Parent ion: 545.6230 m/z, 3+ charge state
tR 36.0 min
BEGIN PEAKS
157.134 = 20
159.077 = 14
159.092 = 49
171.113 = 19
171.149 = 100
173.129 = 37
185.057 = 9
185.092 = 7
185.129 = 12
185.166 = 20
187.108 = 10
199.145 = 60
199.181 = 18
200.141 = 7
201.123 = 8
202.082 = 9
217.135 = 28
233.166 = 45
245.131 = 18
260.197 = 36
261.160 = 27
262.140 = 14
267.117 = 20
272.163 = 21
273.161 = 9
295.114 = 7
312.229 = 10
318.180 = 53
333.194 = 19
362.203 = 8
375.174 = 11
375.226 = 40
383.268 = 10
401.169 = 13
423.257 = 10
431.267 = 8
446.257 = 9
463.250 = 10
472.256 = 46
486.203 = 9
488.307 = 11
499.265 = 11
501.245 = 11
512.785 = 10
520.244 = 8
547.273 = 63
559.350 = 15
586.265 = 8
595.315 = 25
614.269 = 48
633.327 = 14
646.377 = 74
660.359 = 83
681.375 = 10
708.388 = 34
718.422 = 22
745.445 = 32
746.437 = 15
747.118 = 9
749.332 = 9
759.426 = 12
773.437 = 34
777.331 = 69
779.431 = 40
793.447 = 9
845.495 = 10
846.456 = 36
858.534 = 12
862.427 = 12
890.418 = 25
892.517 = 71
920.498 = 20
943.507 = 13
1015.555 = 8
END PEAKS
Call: GAHGYGAYLVSAILDK
Assignment confidence: 99%
Cleavages seen: 9 of 15
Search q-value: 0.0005
Precursor neutral mass: 1633.847 Da
Order not fixed by the main ion series: G1-Y5, G6-A7, D15-K16
Peak labels: y2 = 262.140, y3 = 375.226, b5 = 486.203, y4 = 488.307, y5 = 559.350, b7 = 614.269, y6 = 646.377, y7 = 745.445, b8 = 777.331, y8 = 858.534, a9 = 862.427, b9 = 890.418

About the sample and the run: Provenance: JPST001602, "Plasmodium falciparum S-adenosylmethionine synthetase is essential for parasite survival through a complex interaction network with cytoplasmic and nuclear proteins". Sample details: organism: Plasmodium falciparum; strain: NF54; extract: streptavidin pull-down of biotinylated proteins; method: nanoLC-MS/MS Orbitrap Exploris 480 DDA positive mode. Cleaved with trypsin. Fragmentation used: HCD.